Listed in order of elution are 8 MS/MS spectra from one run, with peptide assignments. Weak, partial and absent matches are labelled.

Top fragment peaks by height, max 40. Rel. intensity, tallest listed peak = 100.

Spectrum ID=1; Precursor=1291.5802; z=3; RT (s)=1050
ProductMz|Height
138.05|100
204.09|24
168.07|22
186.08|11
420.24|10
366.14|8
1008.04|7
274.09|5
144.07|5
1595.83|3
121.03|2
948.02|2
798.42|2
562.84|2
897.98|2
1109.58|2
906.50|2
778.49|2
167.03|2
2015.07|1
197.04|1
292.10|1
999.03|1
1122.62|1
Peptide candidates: not identified
Measured neutral mass: 3871.719 Da

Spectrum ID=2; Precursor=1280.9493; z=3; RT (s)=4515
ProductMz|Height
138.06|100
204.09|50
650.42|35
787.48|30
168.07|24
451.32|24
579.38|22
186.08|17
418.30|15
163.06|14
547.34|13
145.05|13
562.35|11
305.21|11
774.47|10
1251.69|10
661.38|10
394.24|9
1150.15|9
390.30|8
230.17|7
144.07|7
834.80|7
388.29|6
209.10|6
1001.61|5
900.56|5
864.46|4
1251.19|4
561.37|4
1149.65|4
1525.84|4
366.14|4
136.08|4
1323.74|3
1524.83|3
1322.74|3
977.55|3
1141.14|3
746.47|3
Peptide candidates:
* [+304.2071]-LEN[+1540.5285]ITTGTYTIHAQK[+304.2071] selected as M+2, strong, 90%
Share of listed intensity explained: 89%; Organism: Mus musculus; Measured neutral mass: 3839.826 Da (M+2 peak)
Peak annotations:
  451.32 y1
  579.38 y2
  650.42 y3
  787.48 y4
  394.24 y4^2
  900.56 y5
  1001.61 y6
  1322.74 y9
  1524.83 y11
  418.30 b1
  547.34 b2
  661.38 b3
  774.47 b4
  561.37 y2-H2O
  562.35 y2-NH3
  390.30 a1
  746.47 a4
  138.06 ox HexNAc fragment
  144.07 ox HexNAc fragment
  168.07 ox HexNAc-2H2O
  186.08 ox HexNAc-H2O
  204.09 ox HexNAc
  366.14 ox HexHexNAc
  1149.65 Y0^2
  1251.19 Y1^2
  209.10 internal-HA
  136.08 immonium Y
  305.21 cleaved tag
  1150.15 Y0^2 13C
  1251.69 Y1^2 13C
  1323.74 y9 13C
  1525.84 y11 13C

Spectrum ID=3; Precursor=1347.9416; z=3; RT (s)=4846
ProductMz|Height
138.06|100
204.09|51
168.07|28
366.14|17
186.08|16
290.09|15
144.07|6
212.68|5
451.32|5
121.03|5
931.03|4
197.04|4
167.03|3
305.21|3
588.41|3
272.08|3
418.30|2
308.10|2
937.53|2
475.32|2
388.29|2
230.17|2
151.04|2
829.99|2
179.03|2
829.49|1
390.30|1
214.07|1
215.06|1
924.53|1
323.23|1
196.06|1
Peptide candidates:
* [+304.2071]-LGIYADVGNK[+304.2071], glycosylated (about 2384 Da of glycan, composition uncertain), strong, 90%
Measured neutral mass: 4040.803 Da
Peak annotations:
  451.32 y1
  418.30 b1
  475.32 b2
  588.41 b3
  937.53 b6
  390.30 a1
  138.06 ox HexNAc fragment
  144.07 ox HexNAc fragment
  168.07 ox HexNAc-2H2O
  186.08 ox HexNAc-H2O
  204.09 ox HexNAc
  366.14 ox HexHexNAc
  829.49 Y0^2
  931.03 Y1^2
  305.21 cleaved tag
  829.99 Y0^2 13C

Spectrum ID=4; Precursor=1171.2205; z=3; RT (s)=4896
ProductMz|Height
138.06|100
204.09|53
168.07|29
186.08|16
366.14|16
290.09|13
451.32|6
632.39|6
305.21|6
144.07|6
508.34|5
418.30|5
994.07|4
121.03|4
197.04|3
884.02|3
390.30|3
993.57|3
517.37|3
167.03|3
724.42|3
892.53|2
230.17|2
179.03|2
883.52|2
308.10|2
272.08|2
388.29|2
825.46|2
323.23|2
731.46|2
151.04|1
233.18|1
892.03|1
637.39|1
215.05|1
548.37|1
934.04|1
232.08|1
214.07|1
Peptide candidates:
* [+304.2071]-IVDVN[+1726.5926]LTSEGK[+304.2071] selected as M+2, strong, 90%
Share of listed intensity explained: 89%; Organism: Mus musculus; Measured neutral mass: 3510.640 Da (M+2 peak)
Peak annotations:
  451.32 y1
  508.34 y2
  637.39 y3
  724.42 y4
  825.46 y5
  418.30 b1
  517.37 b2
  632.39 b3
  731.46 b4
  390.30 a1
  138.06 ox HexNAc fragment
  144.07 ox HexNAc fragment
  168.07 ox HexNAc-2H2O
  186.08 ox HexNAc-H2O
  204.09 ox HexNAc
  290.09 ox NeuGc-H2O
  308.10 ox NeuGc
  366.14 ox HexHexNAc
  892.03 Y0^2
  993.57 Y1^2
  305.21 cleaved tag
  892.53 Y0^2 13C
  994.07 Y1^2 13C

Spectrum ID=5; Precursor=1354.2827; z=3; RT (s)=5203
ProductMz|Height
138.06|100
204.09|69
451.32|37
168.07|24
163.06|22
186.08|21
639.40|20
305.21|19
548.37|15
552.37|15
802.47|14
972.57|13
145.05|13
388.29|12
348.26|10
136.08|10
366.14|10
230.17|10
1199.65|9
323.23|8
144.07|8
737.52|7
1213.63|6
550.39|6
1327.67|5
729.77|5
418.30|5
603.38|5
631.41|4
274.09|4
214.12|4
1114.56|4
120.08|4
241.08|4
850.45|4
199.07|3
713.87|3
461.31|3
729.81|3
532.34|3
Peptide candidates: unassigned
Measured neutral mass: 4059.826 Da

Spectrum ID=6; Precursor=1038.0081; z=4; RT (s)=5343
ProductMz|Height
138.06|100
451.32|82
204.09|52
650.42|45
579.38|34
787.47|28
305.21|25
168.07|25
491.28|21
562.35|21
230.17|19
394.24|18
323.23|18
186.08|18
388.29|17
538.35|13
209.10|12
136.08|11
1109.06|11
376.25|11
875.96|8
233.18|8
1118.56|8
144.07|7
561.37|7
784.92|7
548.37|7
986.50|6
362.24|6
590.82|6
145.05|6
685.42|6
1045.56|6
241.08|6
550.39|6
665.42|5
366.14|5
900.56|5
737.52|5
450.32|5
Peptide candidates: unidentified
Measured neutral mass: 4148.003 Da

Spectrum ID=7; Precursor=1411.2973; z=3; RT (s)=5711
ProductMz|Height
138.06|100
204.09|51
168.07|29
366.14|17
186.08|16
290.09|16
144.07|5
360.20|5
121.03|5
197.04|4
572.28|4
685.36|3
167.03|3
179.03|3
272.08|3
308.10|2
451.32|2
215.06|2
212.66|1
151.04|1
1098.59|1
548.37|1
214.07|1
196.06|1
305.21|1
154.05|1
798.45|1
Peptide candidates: none found
Measured neutral mass: 4230.870 Da

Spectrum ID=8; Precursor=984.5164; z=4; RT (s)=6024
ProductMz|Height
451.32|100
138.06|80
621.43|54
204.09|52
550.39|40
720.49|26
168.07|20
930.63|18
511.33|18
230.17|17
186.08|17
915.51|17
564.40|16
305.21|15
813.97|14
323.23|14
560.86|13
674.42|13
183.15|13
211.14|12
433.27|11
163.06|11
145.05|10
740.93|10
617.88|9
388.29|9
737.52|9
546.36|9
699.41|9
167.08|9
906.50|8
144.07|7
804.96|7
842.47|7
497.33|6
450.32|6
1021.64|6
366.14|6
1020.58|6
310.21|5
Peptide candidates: none found
Measured neutral mass: 3934.036 Da

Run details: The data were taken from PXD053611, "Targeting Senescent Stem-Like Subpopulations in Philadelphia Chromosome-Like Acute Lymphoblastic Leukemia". organism=Mus musculus. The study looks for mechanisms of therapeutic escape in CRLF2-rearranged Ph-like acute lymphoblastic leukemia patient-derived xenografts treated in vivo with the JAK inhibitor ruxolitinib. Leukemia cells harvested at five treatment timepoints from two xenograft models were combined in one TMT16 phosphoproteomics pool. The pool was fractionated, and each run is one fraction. Conditions of this sample: run type: fraction series; material: leukemia cells from xenograft; health: CRLF2-rearranged Ph-like B-cell acute lymphoblastic leukemia; treatment: ruxolitinib in vivo; extract: TiO2 phosphopeptide enrichment; mixed channels: ruxolitinib 0, 3, 7, 28, 56 days in two xenograft models; fraction: 17. Digestion protease: trypsin. Fragment spectra were generated by HCD and measured on Q Exactive HF.